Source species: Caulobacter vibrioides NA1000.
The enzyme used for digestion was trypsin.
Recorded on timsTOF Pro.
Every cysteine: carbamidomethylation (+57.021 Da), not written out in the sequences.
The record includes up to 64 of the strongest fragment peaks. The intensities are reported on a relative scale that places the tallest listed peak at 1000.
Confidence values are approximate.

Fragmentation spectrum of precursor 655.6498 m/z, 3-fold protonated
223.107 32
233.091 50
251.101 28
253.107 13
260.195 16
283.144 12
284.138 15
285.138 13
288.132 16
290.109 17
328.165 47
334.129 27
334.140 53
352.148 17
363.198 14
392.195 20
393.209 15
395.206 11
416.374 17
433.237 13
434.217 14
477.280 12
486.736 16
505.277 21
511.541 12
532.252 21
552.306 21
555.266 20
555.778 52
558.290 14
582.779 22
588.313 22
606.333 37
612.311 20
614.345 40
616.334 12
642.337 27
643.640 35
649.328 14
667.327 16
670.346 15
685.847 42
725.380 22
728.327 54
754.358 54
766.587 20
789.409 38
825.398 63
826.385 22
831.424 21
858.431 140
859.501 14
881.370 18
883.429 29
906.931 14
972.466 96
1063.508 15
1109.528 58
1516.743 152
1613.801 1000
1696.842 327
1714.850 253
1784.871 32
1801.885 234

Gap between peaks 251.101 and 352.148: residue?
The gap is 101.047, which matches threonine (T), residue mass 101.048.

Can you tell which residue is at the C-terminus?
Lysine, K.

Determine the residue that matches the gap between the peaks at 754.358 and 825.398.
Delta = 71.040; match: alanine (A) (residue mass 71.037).

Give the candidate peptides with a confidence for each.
{"YSTPFFLHFASDYEIK": "99%"}

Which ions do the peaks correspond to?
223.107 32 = a2
233.091 50 = b2-H2O
251.101 28 = b2
253.107 13 = ?
260.195 16 = y2
283.144 12 = ?
284.138 15 = ?
285.138 13 = ?
288.132 16 = ?
290.109 17 = ?
328.165 47 = ?
334.129 27 = ?
334.140 53 = b3-H2O
352.148 17 = b3
363.198 14 = ?
392.195 20 = PFF internal
393.209 15 = ?
395.206 11 = ?
416.374 17 = ?
433.237 13 = ?
434.217 14 = ?
477.280 12 = ?
486.736 16 = y8²⁺
505.277 21 = PFFL internal
511.541 12 = ?
532.252 21 = ?
552.306 21 = y4
555.266 20 = y9²⁺
555.778 52 = ?
558.290 14 = ?
582.779 22 = ?
588.313 22 = ?
606.333 37 = ?
612.311 20 = ?
614.345 40 = ?
616.334 12 = ?
642.337 27 = PFFLH internal
643.640 35 = ?
649.328 14 = y5-H2O
667.327 16 = y5
670.346 15 = ?
685.847 42 = ?
725.380 22 = ?
728.327 54 = ?
754.358 54 = y6
766.587 20 = ?
789.409 38 = PFFLHF internal
825.398 63 = y7
826.385 22 = ?
831.424 21 = ?
858.431 140 = ?
859.501 14 = ?
881.370 18 = ?
883.429 29 = ?
906.931 14 = ?
972.466 96 = y8
1063.508 15 = ?
1109.528 58 = y9
1516.743 152 = y12
1613.801 1000 = y13
1696.842 327 = y14-H2O
1714.850 253 = y14
1784.871 32 = y15-NH3
1801.885 234 = y15

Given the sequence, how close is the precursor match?
Calc. m/z 655.6525, error -4.1 ppm.

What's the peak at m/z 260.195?
Ion: y2. m/z: 260.195. Corresponds to the last 2 residues (IK), charge 1+.

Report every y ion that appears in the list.
y2, y4, y5, y6, y7, y8, y9, y12, y13, y14 and y15.

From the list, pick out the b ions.
b2 and b3.